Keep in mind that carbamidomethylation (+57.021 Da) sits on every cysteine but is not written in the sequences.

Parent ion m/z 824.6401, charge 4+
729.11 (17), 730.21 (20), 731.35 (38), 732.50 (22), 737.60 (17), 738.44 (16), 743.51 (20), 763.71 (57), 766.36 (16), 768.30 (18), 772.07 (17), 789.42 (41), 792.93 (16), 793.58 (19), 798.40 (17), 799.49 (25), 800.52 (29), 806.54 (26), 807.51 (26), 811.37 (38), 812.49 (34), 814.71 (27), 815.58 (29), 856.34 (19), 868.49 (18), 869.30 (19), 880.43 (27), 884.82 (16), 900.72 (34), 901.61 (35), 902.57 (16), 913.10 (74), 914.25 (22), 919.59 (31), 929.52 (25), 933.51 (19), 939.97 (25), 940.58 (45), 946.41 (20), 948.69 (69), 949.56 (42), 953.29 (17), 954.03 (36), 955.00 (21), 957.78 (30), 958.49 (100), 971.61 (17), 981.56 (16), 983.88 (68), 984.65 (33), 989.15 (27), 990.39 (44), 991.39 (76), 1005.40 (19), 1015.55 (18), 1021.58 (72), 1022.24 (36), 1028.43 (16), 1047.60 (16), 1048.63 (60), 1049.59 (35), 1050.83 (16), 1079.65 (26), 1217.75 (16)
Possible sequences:
#1 EAESCDCIQGFQLTHSLGGGTGAGMGTLLISK (strong)
Modified residues: only the fixed ones
Molecular formula: C137H223N39O49S3
Calculated mass: 3294.5319 Da
Cleavages seen: 6 of 31
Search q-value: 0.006
Precursor neutral mass: 3294.531 Da
Residues the ladder does not order: E1-L17, G18-T21, G26-K32
Assignments: y10 = 990.39, y7 = 731.35, y9 = 919.59, b17²⁺ = 989.15, y7 M+1 = 732.50, y11 = 1047.60, b24²⁺ = 1217.75

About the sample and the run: Source species: Magallana gigas. Proteins were digested with trypsin. Fragment tolerance: 0.5 m/z.